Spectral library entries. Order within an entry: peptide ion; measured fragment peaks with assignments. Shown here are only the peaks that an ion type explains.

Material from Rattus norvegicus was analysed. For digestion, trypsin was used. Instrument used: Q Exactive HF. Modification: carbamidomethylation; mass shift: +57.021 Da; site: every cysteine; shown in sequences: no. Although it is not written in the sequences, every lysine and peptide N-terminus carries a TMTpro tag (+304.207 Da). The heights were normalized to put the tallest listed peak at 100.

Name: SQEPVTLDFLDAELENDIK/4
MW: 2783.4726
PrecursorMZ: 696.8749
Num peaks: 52
120.081 13 immonium F
169.134 9 int. PV-CO
187.071 3 int. DA
187.144 6 int. TL-CO
197.128 5 int. PV
201.087 3 int. AE
201.123 3 int. VT
215.139 6 int. TL
229.118 4 int. LD
230.077 3 int. ND
235.108 4 int. DF-CO
243.134 3 int. EL
263.103 5 int. DF
280.166 10 int. PVT-H2O
298.176 6 int. PVT
300.155 2 int. LDA
305.214 4 cleaved tag
316.114 6 int. DAE
330.166 10 int. TLD
359.119 2 int. END
376.187 7 int. LDF
392.247 7 b1+
429.198 3 int. LDAE
451.320 74 y1+
472.203 2 int. LEND
491.214 3 int. DFLD
502.294 4 b2-H2O+
520.305 14 b2+
526.287 7 int. PVTLD
564.404 29 y2+
621.353 9 a3+
649.348 100 b3+
679.432 13 y3+
746.400 11 b4+
776.449 3 y4-NH3+
793.473 17 y4+
817.475 7 a5+
845.469 33 b5+
904.506 2 y5-H2O+
905.494 3 y5-NH3+
922.516 12 y5+
928.505 18 b6-H2O+
946.516 19 b6+
1035.601 7 y6+
1041.592 8 b7-H2O+
1059.601 4 b7+
1156.616 4 b8-H2O+
1164.642 3 y7+
1174.628 14 b8+
1235.680 2 y8+
1321.699 4 b9+
1350.708 3 y9+
Est. probability: 0.99

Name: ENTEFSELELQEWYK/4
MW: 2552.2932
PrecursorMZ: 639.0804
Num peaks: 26
120.081 100 immonium F
136.076 41 immonium Y
159.092 67 immonium W
199.071 8 int. SE-H2O
215.139 12 int. EL-CO
217.082 14 int. SE
225.123 9 int. EL-H2O
242.150 11 int. LQ
243.134 18 int. EL
258.108 11 int. QE
305.215 21 cleaved tag
371.193 6 int. ELQ
434.257 28 b1+
451.320 82 y1+
548.300 25 b2+
614.384 51 y2+
621.352 7 a3+
631.338 20 b3-H2O+
649.348 27 b3+
750.395 8 a4+
778.390 68 b4+
800.463 18 y3+
925.458 13 b5+
929.506 8 y4+
994.479 8 b6-H2O+
1141.534 17 b7+
Est. probability: 0.99

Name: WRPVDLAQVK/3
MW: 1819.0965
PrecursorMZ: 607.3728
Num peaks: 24
305.214 3 cleaved tag
312.155 5 int. PVD
451.320 20 y1+
491.295 3 b1+
550.388 11 y2+
630.368 9 b2-NH3+
647.394 7 b2+
661.419 3 y3-NH3+
678.446 6 y3+
749.485 6 y4+
862.567 13 y5+
941.516 10 b5-NH3+
958.542 50 b5+
977.593 2 y6+
1054.598 5 b6-NH3+
1071.626 9 b6+
1114.675 5 a7+
1125.638 3 b7-NH3+
1142.664 20 b7+
1242.727 15 a8+
1270.721 41 b8+
1341.796 17 a9+
1369.789 19 b9+
1820.102 100 precursor+
Est. probability: 0.99

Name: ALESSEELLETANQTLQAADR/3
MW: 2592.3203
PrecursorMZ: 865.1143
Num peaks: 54
175.119 16 y1+
199.071 5 int. ES-H2O
199.180 2 int. LL-CO
215.139 2 int. TL
217.082 3 int. ES
227.175 2 int. LL
241.082 2 int. EE-H2O
243.109 2 int. NQ
243.134 5 int. LE
259.092 7 int. EE
290.146 5 y2+
346.124 3 int. SEE
361.183 6 y3+
376.251 6 b1+
415.194 2 y4-NH3+
432.220 14 y4+
433.156 2 int. ESSE
489.336 8 b2+
543.252 3 y5-NH3+
560.279 11 y5+
618.378 23 b3+
673.363 12 y6+
687.400 6 b4-H2O+
705.410 21 b4+
774.414 22 y7+
774.432 6 b5-H2O+
792.442 18 b5+
885.445 3 y8-NH3+
893.490 3 a6+
902.469 17 y8+
921.485 31 b6+
999.485 6 y9-NH3+
1016.511 34 y9+
1022.532 5 a7+
1032.517 7 b7-H2O+
1050.527 100 b7+
1070.524 5 y10-NH3+
1087.549 25 y10+
1135.618 3 a8+
1145.598 4 b8-H2O+
1163.612 45 b8+
1171.572 6 y11-NH3+
1188.596 29 y11+
1276.696 13 b9+
1299.620 14 y12-H2O+
1317.640 28 y12+
1405.739 7 b10+
1412.704 4 y13-H2O+
1430.724 10 y13+
1488.772 2 b11-H2O+
1506.787 2 b11+
1543.808 2 y14+
1559.810 2 b12-H2O+
1819.924 2 b14+
Est. probability: 0.99

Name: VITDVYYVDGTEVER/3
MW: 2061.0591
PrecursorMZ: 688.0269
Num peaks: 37
136.076 100 immonium Y
158.092 2 y1-NH3+
175.119 12 y1+
199.071 1 int. TD-H2O
217.082 2 int. TD
235.144 6 int. VY-CO
263.139 2 int. VY
287.135 2 y2-NH3+
299.139 6 int. YY-CO
304.161 2 y2+
305.214 4 cleaved tag
327.134 3 int. YY
376.288 2 a1+
403.146 2 int. DGTE
403.230 5 y3+
404.283 15 b1+
517.367 12 b2+
600.404 3 b3-H2O+
618.414 5 b3+
633.320 3 y5+
672.331 3 y6-H2O+
690.342 43 y6+
715.431 3 b4-H2O+
733.442 82 b4+
787.358 4 y7-H2O+
788.342 2 y7-NH3+
804.516 4 a5+
805.368 48 y7+
832.510 59 b5+
886.421 3 y8-H2O+
904.437 35 y8+
967.578 4 a6+
995.573 26 b6+
1049.484 2 y9-H2O+
1067.500 24 y9+
1158.636 3 b7+
1230.562 9 y10+
Est. probability: 0.99